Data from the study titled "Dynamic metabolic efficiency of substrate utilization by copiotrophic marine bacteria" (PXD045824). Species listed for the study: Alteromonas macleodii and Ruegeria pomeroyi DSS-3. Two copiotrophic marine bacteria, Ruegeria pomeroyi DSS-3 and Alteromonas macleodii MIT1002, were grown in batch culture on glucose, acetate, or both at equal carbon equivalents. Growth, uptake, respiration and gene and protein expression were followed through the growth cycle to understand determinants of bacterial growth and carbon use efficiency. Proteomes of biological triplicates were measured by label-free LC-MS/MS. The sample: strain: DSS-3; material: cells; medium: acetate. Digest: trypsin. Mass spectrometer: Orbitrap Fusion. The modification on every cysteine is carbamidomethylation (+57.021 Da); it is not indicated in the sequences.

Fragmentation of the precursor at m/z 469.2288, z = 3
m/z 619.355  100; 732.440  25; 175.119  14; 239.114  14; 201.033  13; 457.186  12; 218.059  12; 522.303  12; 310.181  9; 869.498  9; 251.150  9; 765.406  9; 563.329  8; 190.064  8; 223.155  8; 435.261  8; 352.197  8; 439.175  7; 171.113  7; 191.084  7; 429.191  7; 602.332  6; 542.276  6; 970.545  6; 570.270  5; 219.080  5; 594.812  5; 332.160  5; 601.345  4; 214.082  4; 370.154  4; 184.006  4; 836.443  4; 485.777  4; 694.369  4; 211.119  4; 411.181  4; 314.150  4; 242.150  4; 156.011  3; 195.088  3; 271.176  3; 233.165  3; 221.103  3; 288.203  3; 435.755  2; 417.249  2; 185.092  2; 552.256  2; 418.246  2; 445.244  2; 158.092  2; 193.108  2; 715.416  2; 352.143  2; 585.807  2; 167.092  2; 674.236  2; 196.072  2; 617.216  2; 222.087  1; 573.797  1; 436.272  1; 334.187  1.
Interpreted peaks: 175.12 y(1) +R, 288.20 y(2) +I, 522.30 y(4) +SF, 619.36 y(5) +P, 310.18 y(5)²⁺, 732.44 y(6) +L, 869.50 y(7) +H, 970.55 y(8) +T, 485.78 y(8)²⁺, 594.81 y(10)²⁺ +SM, 218.06 b(2) +GC, 674.24 b(6), 158.09 y(1)-NH3, 271.18 y(2)-NH3, 418.25 y(3)-NH3, 601.35 y(5)-H2O, 602.33 y(5)-NH3, 715.42 y(6)-NH3, 585.81 y(10)-H2O²⁺, 190.06 a(2), 185.09 int. PS, 191.08 int. SM-CO, 211.12 int. TH-CO, 219.08 int. SM, 221.10 int. TH-H2O, 223.16 int. HL-CO, 239.11 int. TH, 251.15 int. HL, 314.15 int. PSF-H2O, 332.16 int. PSF, 334.19 int. THL-H2O, 352.14 int. MTH-H2O, 352.20 int. THL, 370.15 int. MTH, 445.24 int. LPSF, 457.19 int. SMTH
Assignment: GCSMTHLPSFIR
Estimated confidence: 0.99
Other possibilities: none close
Molecular formula: C60H96N18O17S2 | Monoisotopic mass: 1404.6642 Da | Precursor error: +0.2 ppm | Matched intensity: 72% | Cleavages seen: 8 of 11 | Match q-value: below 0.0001 | From protein: Glutathione-dependent peroxiredoxin (SPO3736, Q5LM28) | Species: Ruegeria pomeroyi | Measured neutral mass: 1404.665 Da